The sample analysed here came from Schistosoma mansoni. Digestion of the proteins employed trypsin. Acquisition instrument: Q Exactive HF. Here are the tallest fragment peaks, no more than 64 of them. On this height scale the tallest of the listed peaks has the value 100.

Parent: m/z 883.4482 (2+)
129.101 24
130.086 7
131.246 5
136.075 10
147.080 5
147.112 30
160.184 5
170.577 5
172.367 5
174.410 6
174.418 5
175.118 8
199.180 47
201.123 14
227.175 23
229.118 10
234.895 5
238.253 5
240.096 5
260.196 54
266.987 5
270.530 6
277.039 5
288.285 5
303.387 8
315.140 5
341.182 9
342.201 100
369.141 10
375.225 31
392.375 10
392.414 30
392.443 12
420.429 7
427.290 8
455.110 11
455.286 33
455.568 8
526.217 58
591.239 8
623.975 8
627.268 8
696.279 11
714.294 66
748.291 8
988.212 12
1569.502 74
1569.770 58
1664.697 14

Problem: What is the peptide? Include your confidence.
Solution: LIDIIQQEVSTC(+47.98)DLK (prob. 0.90)

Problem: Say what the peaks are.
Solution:
m/z 342.201: b3
m/z 714.294: y6
m/z 526.217: y4
m/z 260.196: y2
m/z 199.180: a2
m/z 455.286: b4
m/z 375.225: y3
m/z 147.112: y1
m/z 129.101: y1-H2O
m/z 227.175: b2
m/z 201.123: internal-ID-CO
m/z 455.110: internal-STC(+47.98)D
m/z 696.279: y6-H2O
m/z 229.118: internal-ID
m/z 627.268: y5
m/z 427.290: a4
m/z 130.086: y1-NH3

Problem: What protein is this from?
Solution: Small ribosomal subunit protein eS1 (G4M051), residues 169 to 183.

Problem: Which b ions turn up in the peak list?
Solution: b2, b3 and b4.

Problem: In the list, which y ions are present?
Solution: y1, y2, y3, y4, y5 and y6.

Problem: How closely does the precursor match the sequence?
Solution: Calculated m/z: 883.4480; error: +0.2 ppm.